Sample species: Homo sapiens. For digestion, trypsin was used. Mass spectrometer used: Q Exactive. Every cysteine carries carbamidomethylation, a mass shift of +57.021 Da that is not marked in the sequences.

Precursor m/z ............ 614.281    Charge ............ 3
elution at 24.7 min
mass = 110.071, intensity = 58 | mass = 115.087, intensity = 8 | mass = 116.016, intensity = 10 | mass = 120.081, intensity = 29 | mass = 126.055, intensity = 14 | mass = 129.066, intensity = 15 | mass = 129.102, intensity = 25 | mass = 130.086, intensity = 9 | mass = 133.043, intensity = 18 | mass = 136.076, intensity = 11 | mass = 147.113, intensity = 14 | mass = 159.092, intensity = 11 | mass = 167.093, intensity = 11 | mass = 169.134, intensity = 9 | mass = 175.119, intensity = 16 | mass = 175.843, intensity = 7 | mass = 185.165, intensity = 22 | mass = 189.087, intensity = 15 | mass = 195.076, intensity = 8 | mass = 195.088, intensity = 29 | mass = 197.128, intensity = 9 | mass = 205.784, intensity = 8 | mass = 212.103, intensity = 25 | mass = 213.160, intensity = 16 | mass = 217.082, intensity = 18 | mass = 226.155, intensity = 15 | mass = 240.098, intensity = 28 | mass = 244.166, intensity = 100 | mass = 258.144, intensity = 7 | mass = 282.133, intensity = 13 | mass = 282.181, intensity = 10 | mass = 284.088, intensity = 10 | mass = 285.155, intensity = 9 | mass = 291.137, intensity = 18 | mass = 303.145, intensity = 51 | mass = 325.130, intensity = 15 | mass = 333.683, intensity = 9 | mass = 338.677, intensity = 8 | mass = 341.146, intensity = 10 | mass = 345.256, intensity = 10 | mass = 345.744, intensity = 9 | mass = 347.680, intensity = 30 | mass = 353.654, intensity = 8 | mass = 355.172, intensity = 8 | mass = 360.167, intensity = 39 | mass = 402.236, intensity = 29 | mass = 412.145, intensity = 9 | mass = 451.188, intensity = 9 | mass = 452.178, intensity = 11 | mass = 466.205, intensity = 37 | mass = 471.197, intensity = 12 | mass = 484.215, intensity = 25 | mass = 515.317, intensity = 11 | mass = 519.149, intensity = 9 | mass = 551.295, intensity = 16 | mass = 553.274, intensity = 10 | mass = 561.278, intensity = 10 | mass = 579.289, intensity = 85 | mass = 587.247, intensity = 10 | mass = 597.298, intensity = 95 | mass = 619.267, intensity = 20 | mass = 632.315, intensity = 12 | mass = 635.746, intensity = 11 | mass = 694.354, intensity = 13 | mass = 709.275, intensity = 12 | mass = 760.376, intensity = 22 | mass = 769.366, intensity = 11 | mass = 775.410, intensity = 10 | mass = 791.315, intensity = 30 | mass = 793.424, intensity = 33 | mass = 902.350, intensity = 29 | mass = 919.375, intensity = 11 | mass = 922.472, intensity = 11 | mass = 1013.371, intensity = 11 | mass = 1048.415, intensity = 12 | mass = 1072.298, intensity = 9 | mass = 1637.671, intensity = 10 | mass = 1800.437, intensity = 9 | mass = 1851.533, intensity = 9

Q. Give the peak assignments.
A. 110.071 (immonium H), 120.081 (immonium F), 167.093 (internal GH-CO), 169.134 (internal PV-CO), 195.088 (internal GH), 197.128 (internal PV), 303.145 (y2), 338.677 (b7-H2O++), 347.680 (b7++), 360.167 (y3), 451.188 (y8-H2O++), 466.205 (b5-H2O), 471.197 (y4-NH3), 484.215 (b5), 579.289 (b6-H2O), 597.298 (b6), 619.267 (y5), 694.354 (b7), 775.410 (b8-H2O), 791.315 (y7), 793.424 (b8), 902.350 (y8-NH3), 919.375 (y8), 922.472 (b9), 1048.415 (y9)

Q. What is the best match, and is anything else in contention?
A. SGTHTLPVEQGDMQGHF, 99%

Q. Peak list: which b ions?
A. b5, b6, b7, b8 and b9.